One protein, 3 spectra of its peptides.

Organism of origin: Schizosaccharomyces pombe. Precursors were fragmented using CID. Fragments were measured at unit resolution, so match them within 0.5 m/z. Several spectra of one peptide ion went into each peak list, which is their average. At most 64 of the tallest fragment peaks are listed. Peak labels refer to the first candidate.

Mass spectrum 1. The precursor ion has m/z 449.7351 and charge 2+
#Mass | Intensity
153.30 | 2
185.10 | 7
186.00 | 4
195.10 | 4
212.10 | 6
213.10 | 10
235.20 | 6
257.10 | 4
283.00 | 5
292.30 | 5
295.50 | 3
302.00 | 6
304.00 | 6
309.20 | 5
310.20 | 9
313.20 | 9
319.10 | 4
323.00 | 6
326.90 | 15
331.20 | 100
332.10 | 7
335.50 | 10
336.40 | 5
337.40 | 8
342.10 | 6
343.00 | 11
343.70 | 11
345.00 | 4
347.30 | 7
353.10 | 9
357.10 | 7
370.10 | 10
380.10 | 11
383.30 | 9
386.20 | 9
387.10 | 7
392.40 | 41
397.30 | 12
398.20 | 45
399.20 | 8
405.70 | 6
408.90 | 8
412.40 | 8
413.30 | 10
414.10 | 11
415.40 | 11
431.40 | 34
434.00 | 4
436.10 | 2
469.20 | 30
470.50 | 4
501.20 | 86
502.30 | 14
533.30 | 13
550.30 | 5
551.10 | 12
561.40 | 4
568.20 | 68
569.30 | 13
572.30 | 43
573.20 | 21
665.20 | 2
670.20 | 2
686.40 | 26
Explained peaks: 331.20: y3 | 501.20: y5 | 572.30: y6 | 686.40: y7 | 343.70: y7++ | 392.40: y8++ | 213.10: b2 | 398.20: b4 | 469.20: b5 | 568.20: b6 | 665.20: b7 | 313.20: y3-H2O | 195.10: b2-H2O | 309.20: b3-H2O | 380.10: b4-H2O | 550.30: b6-H2O | 185.10: a2 | 399.20: b4 13C | 502.30: y5 13C | 569.30: b6 13C | 573.20: y6 13C
Proposed peptide: DPNAAVPSK 99%

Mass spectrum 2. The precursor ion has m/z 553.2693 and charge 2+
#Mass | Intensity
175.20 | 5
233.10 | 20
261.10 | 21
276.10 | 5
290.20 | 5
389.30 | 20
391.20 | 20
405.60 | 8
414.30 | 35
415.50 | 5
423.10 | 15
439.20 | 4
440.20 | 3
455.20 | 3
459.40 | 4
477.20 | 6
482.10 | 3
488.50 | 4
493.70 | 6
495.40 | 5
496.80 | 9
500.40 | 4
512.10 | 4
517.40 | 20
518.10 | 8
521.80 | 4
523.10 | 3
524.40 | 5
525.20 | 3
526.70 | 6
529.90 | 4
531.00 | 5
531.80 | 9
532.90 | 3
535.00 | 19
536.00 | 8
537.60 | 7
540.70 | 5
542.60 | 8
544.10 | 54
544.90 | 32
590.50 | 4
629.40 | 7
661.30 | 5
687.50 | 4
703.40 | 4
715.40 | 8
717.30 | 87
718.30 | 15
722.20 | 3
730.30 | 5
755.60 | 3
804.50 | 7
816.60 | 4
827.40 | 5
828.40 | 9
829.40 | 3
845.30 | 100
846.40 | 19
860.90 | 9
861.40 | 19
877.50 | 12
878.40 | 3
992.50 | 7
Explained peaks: 175.20: y1 | 290.20: y2 | 391.20: y3 | 717.30: y5 | 845.30: y6 | 423.10: y6++ | 992.50: y7 | 496.80: y7++ | 261.10: b2 | 389.30: b3 | 715.40: b5 | 827.40: y6-H2O | 828.40: y6-NH3 | 414.30: y6-H2O++ | 233.10: a2 | 544.10: precursor-H2O++ | 718.30: y5 13C | 829.40: y6-NH3 13C | 846.40: y6 13C
Proposed peptide: IFQYYTDR 99%

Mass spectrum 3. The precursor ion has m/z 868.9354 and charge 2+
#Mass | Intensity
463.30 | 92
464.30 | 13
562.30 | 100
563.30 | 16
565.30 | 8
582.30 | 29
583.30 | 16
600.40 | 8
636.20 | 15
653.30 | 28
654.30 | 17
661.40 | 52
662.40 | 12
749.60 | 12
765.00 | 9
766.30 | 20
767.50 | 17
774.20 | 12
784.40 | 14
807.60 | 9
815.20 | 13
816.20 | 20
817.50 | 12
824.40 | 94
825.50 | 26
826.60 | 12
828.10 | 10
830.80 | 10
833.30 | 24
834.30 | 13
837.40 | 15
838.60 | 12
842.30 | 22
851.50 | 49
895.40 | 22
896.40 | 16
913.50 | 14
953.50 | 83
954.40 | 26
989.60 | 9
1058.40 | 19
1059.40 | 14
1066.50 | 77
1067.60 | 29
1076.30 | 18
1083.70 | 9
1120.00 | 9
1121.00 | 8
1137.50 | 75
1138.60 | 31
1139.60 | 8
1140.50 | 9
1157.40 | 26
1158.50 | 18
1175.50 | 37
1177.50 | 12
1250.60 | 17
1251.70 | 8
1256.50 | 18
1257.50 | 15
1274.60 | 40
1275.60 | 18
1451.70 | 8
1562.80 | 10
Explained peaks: 463.30: y3 | 562.30: y4 | 661.40: y5 | 824.40: y6 | 953.50: y7 | 1066.50: y8 | 1137.50: y9 | 1250.60: y10 | 1451.70: y12 | 600.40: b6 | 784.40: b8 | 913.50: b9 | 1175.50: b11 | 1274.60: b12 | 1562.80: b14 | 582.30: b6-H2O | 653.30: b7-H2O | 766.30: b8-H2O | 895.40: b9-H2O | 1058.40: b10-H2O | 1256.50: b12-H2O | 464.30: y3 13C | 563.30: y4 13C | 662.40: y5 13C | 825.50: y6 13C | 954.40: y7 13C | 1059.40: b10-H2O 13C | 1067.60: y8 13C | 1138.60: y9 13C | 1251.70: y10 13C | 1257.50: b12-H2O 13C | 1275.60: b12 13C
Proposed peptide: EGVSNLALEYVVC[+57.0215]QR 99%

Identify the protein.
Trehalose-phosphatase (tpp1, P78875).

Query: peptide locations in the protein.
EGVSNLALEYVVCQR (446-460), DPNAAVPSK (581-589), IFQYYTDR (663-670).

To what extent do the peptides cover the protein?
4% coverage, from 32 of 817 residues.